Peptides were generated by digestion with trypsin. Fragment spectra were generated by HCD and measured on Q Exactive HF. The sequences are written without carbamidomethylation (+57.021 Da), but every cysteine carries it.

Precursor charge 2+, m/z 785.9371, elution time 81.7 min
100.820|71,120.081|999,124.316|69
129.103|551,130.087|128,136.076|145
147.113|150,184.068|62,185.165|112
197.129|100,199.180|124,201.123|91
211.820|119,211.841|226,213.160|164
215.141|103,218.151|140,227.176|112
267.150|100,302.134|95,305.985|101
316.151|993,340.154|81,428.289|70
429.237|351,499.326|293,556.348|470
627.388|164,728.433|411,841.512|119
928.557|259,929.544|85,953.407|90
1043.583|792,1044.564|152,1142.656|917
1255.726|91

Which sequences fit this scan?
1) SDIIVDSITAGPLAAK (prob. 0.99)

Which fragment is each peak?
129.10: y1-H2O, 130.09: y1-NH3, 147.11: y1, 185.17: int(IV-CO), 197.13: int(IT-H2O), 199.18: int(II-CO), 201.12: y2-NH3, 213.16: int(IV), 215.14: int(IT), 218.15: y2, 227.18: int(II), 302.13: int(VDS), 316.15: b3, 429.24: b4, 499.33: y5, 556.35: y6, 627.39: y7, 728.43: y8, 841.51: y9, 928.56: y10, 1043.58: y11, 1142.66: y12, 1255.73: y13

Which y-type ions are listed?
y1, y2, y5, y6, y7, y8, y9, y10, y11, y12 and y13.

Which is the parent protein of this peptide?
N-acetylmuramoyl-L-alanine amidase,autolysin cwp6 (cwp6, Q183L9), residues 408 to 423.